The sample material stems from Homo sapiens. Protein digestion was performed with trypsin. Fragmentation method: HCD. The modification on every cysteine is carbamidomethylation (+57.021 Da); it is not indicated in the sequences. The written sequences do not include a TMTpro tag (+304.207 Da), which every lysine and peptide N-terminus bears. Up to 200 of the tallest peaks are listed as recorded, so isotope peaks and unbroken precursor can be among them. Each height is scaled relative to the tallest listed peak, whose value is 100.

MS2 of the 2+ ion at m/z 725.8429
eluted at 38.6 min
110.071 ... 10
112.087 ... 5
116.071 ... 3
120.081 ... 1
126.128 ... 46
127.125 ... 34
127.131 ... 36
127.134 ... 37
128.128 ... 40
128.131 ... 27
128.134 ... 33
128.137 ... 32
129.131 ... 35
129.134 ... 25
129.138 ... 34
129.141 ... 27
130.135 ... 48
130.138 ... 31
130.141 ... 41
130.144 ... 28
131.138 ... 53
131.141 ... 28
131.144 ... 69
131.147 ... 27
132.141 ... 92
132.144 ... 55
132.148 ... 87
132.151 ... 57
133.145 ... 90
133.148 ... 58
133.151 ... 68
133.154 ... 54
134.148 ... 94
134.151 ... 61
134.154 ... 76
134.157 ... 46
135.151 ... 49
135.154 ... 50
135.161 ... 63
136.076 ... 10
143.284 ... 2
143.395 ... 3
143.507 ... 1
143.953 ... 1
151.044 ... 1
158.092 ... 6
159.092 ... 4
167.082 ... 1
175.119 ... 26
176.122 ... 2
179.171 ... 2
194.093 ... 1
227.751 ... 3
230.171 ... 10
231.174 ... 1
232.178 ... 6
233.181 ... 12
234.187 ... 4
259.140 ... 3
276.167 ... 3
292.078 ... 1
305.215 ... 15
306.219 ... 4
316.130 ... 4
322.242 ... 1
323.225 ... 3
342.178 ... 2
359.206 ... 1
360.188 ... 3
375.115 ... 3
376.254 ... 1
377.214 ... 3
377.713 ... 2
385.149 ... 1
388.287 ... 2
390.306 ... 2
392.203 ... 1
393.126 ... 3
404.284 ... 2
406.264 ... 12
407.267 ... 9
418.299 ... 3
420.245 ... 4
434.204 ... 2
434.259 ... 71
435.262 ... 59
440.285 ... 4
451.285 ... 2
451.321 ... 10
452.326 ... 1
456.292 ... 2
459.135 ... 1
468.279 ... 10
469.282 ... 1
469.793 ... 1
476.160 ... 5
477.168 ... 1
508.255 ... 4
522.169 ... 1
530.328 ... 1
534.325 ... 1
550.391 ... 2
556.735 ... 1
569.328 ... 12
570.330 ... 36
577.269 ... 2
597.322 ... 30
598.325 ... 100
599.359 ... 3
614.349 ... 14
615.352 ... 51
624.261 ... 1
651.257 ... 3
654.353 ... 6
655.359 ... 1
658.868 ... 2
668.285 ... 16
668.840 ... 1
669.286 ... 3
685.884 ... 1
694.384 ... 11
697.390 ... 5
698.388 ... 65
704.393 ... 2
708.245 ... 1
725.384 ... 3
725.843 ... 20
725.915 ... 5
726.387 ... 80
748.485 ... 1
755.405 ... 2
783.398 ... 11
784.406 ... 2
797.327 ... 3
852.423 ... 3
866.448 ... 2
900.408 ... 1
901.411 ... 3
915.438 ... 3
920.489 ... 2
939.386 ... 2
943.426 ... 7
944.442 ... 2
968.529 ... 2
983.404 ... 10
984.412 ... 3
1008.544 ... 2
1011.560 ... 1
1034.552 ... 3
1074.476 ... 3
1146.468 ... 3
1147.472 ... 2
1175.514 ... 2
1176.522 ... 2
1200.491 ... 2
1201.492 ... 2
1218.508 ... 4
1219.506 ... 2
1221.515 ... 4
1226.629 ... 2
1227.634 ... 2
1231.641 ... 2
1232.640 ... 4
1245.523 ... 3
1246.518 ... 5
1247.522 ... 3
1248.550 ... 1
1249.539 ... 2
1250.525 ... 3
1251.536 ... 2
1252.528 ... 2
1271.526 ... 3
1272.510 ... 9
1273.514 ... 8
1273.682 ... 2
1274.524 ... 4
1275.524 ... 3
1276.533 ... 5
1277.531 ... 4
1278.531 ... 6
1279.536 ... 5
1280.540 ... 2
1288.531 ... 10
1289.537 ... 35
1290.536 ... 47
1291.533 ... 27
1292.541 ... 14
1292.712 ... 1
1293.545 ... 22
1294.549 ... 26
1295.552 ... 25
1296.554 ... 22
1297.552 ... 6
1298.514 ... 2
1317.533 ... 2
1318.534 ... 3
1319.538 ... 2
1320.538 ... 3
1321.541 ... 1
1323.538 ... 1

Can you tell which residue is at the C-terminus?
Arginine, written R.

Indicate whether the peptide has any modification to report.
Modifications to report: none.

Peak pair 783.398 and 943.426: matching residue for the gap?
The difference is 160.028, which corresponds to cysteine (C) with carbamidomethylation, residue mass 160.031.

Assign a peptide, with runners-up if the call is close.
YWECMTTR (very strong)

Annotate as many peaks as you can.
112.087 immonium R-NH3, 126.128 reporter ion, 127.125 reporter ion, 127.131 reporter ion, 127.134 reporter ion, 128.128 reporter ion, 128.131 reporter ion, 128.134 reporter ion, 128.137 reporter ion, 129.131 reporter ion, 129.134 reporter ion, 129.138 reporter ion, 129.141 reporter ion, 130.135 reporter ion, 130.138 reporter ion, 130.141 reporter ion, 130.144 reporter ion, 131.138 reporter ion, 131.141 reporter ion, 131.144 reporter ion, 131.147 reporter ion, 132.141 reporter ion, 132.144 reporter ion, 132.148 reporter ion, 132.151 reporter ion, 133.145 reporter ion, 133.148 reporter ion, 133.151 reporter ion, 133.154 reporter ion, 134.148 reporter ion, 134.151 reporter ion, 134.154 reporter ion, 134.157 reporter ion, 135.151 reporter ion, 135.154 reporter ion, 135.161 reporter ion, 136.076 immonium Y, 158.092 y1-NH3, 159.092 immonium W, 175.119 y1, 176.122 y1 isotope, 259.140 y2-NH3, 276.167 y2, 305.215 cleaved tag, 306.219 cleaved tag isotope, 359.206 y3-H2O, 360.188 y3-NH3, 377.214 y3, 440.285 a1, 468.279 b1, 469.282 b1 isotope, 508.255 y4, 651.257 y5-NH3, 654.353 b2, 655.359 b2 isotope, 668.285 y5, 669.286 y5 isotope, 725.843 precursor 2+, 755.405 a3, 783.398 b3, 784.406 b3 isotope, 797.327 y6, 915.438 a4, 943.426 b4, 983.404 y7, 984.412 y7 isotope, 1074.476 b5, 1175.514 b6, 1176.522 b6 isotope

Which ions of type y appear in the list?
y1, y2, y3, y4, y5, y6 and y7.

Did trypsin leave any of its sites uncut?
Zero missed sites.

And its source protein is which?
Set1/Ash2 histone methyltransferase complex subunit ASH2 (ASH2L, Q9UBL3), residues 204 to 211.

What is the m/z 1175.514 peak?
The peak at m/z 1175.514 comes from b6, that is, the first 6 residues (YWECMT), charge 1+.